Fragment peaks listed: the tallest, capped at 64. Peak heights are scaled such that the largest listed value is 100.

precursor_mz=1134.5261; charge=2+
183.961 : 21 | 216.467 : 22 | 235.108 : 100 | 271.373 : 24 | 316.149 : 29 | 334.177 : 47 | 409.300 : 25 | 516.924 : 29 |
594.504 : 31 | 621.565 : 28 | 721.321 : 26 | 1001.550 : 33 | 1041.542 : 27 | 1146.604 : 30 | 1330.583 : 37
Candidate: YAVLSDILGNEDHLGDM[+15.9949]DFK
Confidence: about even
Ions assigned: b2 at 235.108; b3 at 334.177; int LSD at 316.149

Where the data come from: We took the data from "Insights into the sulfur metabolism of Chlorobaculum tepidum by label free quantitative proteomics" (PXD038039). This one is from Chlorobaculum tepidum TLS. Recorded for this sample: material: whole cell lysate; time: 40 hours post incubation. Enzyme: trypsin. MS/MS fragmentation: HCD.